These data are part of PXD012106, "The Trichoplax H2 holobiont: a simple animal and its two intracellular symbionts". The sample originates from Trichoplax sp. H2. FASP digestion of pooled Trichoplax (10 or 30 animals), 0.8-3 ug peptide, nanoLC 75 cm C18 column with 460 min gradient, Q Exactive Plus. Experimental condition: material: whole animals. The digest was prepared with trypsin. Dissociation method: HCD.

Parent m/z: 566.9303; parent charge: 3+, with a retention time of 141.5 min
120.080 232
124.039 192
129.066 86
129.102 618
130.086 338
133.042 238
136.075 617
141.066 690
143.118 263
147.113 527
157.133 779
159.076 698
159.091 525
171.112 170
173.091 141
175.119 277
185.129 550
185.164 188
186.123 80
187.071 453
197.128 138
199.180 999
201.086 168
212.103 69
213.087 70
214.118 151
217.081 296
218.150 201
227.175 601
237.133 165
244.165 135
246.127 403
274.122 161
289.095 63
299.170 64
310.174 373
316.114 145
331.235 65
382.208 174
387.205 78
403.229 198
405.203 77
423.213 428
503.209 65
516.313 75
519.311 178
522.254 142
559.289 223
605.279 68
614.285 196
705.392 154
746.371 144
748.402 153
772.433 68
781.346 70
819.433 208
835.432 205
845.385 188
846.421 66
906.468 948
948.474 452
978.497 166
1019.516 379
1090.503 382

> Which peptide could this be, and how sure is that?
- GEWVHPEIDNPDYK (near certain, 99%)

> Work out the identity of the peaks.
147.11  y1
310.17  y2
522.25  y4
1090.50  y9
614.29  y10++
187.07  b2
129.10  y1-H2O
130.09  y1-NH3
605.28  y10-H2O++
159.08  a2
423.21  int WVH
136.08  Imm-Y
159.09  Imm-W
Looks chimeric with: IAENWSTLAK (2+), giving b2 185.13, y2 218.15, y3 331.24, y5 519.31, y6 705.39, y7 819.43, y8 948.47, y9 1019.52